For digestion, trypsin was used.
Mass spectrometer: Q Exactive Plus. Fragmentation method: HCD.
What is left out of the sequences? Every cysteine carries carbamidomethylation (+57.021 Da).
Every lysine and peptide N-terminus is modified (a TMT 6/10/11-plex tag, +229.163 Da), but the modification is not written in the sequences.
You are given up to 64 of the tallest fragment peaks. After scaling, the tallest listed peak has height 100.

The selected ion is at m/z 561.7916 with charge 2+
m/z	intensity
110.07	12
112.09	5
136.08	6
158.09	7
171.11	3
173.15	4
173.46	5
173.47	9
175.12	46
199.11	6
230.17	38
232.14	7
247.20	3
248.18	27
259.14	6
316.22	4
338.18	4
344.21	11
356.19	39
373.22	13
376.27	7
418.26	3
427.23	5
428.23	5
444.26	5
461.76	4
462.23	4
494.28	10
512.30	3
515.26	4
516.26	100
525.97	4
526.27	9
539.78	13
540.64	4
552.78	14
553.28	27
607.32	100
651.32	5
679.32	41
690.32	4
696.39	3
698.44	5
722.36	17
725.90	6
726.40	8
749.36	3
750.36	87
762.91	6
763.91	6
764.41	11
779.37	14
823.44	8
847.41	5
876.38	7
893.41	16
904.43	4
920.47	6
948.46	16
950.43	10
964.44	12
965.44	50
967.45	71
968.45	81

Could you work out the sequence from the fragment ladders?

Precursor at m/z 561.7916 and 2+, hence neutral mass 1121.569 Da.

We read the y series from the C-terminus, starting from water plus a proton (19.018):
y1 175.12: +156.10 = R
y3 373.22: +198.10 = a gap, perhaps P + T
y4 444.26: +71.04 = A
y5 607.32: +163.06 = Y
y7 779.37: +172.05 = a gap, perhaps D + G
Last y ion to MH+: 343.21 = N with the terminal +229.16

b series | from N-terminus | start H+ (1.007):
b1 344.21: +343.20 = N with the terminal +229.16
b3 516.26: +172.05 = a gap, perhaps D + G
b4 679.32: +163.06 = Y
b5 750.36: +71.04 = A
b6 847.41: +97.05 = P
b7 948.46: +101.05 = T
From the final b ion to the whole peptide (MH+ minus water): 156.11 = R

These steps get as far as N[gap 172.05]YAPTR, leaving the gaps open.

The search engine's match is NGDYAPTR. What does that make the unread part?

172.05 = GD (calculated 172.048)
Calculated mass 1121.567 Da; observed 1121.569 Da.

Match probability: 0.99
Annotated peaks:
- y(5), 607.32
- b(3), 516.26
- b(5), 750.36
- y(1), 175.12
- b(4), 679.32
- y(3)-NH3, 356.19
- tag ion, 230.17
- parent-NH3^2+, 553.28
- a(5), 722.36
- b(7), 948.46
- parent-H2O^2+, 552.78
- y(7), 779.37
- y(3), 373.22
- b(1), 344.21
- y(1)-NH3, 158.09
- a(7), 920.47
- y(2)-NH3, 259.14
- int(PT), 199.11
- Imm-Y, 136.08
- b(6), 847.41
- Imm-R-NH3, 112.09
- a(4), 651.32
- y(4), 444.26
- y(4)-NH3, 427.23
- a(1), 316.22
- int(PT-CO), 171.11